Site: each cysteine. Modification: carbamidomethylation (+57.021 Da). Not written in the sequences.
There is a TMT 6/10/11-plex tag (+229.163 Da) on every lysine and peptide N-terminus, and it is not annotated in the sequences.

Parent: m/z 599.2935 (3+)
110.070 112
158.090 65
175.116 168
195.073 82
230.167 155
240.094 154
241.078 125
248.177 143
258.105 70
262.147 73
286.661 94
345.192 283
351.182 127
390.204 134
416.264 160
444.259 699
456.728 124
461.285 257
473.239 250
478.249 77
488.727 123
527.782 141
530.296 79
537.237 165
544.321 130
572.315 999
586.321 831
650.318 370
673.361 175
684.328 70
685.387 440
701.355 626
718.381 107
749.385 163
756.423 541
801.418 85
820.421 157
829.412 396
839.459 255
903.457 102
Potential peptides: {"DVQEQM[Oxidation]AVLM[Oxidation]QSR": "confident, 99%"}
Monoisotopic mass: 1794.8807 Da
Precursor error: -12.3 ppm
Bond coverage: 12 of 12
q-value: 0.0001
Order not fixed by the main ion series: none
Marked peaks: 158.090: y1-17; 175.116: y1; 230.167: cleaved tag; 240.094: int. QE-18; 258.105: int. QE; 262.147: y2; 345.192: b1; 390.204: y3; 416.264: a2; 444.259: b2; 473.239: y4-64; 537.237: y4; 544.321: a3; 572.315: b3; 586.321: y5-64; 650.318: y5; 673.361: a4; 684.328: b4-17; 685.387: y6-64; 701.355: b4; 749.385: y6; 756.423: y7-64; 801.418: a5; 820.421: y7; 829.412: b5; 903.457: y8-64

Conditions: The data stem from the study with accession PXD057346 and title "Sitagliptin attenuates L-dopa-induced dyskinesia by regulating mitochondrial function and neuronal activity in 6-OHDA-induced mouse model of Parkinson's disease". Species: Mus musculus. Experimental condition: run type: fraction series; material: striatum; mixed conditions: vehicle + L-dopa and sitagliptin + L-dopa; fraction: fraction 01. The digest was prepared with trypsin. The instrument in this experiment was Orbitrap Exploris 240; ions were fragmented by HCD.